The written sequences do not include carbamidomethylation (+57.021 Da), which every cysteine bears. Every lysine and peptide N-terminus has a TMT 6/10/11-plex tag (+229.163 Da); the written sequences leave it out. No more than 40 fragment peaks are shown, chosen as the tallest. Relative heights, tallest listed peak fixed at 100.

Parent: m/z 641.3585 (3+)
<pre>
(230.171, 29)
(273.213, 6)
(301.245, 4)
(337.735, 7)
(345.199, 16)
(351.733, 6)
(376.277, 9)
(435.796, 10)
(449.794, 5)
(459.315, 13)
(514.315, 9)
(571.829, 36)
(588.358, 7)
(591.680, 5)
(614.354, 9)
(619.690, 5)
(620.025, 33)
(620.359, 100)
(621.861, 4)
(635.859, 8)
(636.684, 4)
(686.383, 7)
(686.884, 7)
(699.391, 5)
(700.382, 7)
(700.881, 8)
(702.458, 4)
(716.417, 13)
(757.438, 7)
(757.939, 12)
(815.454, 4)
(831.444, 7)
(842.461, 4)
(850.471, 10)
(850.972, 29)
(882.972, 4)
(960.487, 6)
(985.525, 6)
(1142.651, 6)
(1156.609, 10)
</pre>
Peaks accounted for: [(230.171, "whole tag"), (345.199, "b1"), (351.733, "b2 2+"), (376.277, "y1"), (449.794, "b4 2+"), (459.315, "y2-CH4SO"), (514.315, "b5 2+"), (571.829, "b6 2+"), (588.358, "y3-CH4SO"), (620.025, "parent-CH4SO 3+"), (635.859, "b7 2+"), (700.382, "b8 2+"), (700.881, "b8 2+ 13C"), (702.458, "b2"), (716.417, "y4-CH4SO"), (831.444, "y5-CH4SO"), (960.487, "y6-CH4SO"), (1142.651, "b6"), (1156.609, "y8-CH4SO")]
Candidate sequences:
#1 DKPVEDQQ(deam)M(ox)K, 85%
#2 DKPVEDQ(deam)QM(ox)K, 10%
Too few site-determining ions to place the modification firmly.
Modified residues: deamidation on Q8 and oxidation on M9 | Chemical formula: C74[13C]12H143N16[15N]3O27S | Calculated mass: 1921.0435 Da | Mass error: +5.3 ppm | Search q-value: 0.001 | Protein match: Peptidyl-prolyl cis-trans isomerase (Dhaf_2997, B8FYU7) | Location: 153-162 | Measured neutral mass: 1921.054 Da | Order taken from the database: P3-V4

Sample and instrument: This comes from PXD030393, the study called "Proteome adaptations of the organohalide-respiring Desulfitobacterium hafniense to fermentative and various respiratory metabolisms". The specimen is from Desulfitobacterium hafniense DCB-2. The sample: strain: DCB-2; material: cells; extract: OFF-Gel peptide fraction; fraction: 01. Protein cleavage by trypsin. Instrument and fragmentation method: Orbitrap Fusion Lumos, HCD.